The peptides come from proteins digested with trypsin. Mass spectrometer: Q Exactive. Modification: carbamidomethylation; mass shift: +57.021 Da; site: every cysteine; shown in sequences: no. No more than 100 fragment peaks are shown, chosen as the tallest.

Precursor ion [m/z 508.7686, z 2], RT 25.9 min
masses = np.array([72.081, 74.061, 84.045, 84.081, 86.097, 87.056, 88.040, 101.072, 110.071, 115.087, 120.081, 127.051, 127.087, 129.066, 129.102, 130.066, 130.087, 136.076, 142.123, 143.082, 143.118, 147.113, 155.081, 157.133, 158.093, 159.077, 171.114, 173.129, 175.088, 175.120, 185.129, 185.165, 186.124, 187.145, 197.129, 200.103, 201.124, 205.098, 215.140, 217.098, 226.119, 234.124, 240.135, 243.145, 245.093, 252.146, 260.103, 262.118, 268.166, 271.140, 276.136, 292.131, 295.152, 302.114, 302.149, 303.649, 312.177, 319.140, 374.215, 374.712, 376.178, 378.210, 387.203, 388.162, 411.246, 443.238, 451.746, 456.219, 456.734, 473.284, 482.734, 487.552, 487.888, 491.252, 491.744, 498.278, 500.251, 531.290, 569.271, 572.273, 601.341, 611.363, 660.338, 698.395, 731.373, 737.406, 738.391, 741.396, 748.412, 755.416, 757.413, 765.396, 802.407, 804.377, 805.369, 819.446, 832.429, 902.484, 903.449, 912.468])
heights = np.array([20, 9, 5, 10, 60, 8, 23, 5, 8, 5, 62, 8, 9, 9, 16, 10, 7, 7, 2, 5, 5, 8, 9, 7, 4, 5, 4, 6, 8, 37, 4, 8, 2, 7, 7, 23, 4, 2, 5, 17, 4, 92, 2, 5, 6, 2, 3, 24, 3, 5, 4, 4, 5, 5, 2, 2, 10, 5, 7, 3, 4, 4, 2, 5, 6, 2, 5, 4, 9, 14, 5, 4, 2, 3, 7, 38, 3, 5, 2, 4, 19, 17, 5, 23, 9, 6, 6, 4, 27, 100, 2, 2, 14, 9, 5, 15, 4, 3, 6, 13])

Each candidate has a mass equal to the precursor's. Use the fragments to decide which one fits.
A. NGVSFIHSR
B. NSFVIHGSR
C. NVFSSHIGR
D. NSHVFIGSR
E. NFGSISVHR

Best fit: E
b and y ions matched in the spectrum: 4 for A, 3 for B, 3 for C, 3 for D and 12 for E.

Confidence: 0.99
Identified fragments: 755.416 y7, 234.124 a2, 120.081 immonium F, 86.097 immonium L/I, 498.278 y4, 175.120 y1, 262.118 b2, 698.395 y6, 72.081 immonium V, 611.363 y5, 312.177 y2, 110.071 immonium H, 87.056 a1, 737.406 y7-H2O, 173.129 internal SI-CO, 245.093 b2-NH3, 411.246 y3, 738.391 y7-NH3, 319.140 b3, 451.746 y8++, 295.152 y2-NH3, 302.114 b3-NH3, 388.162 b4-H2O, 201.124 internal SI, 378.210 y7++, 158.093 y1-NH3, 292.131 internal FGS, 902.484 y8, 500.251 precursor-NH3++, 205.098 internal FG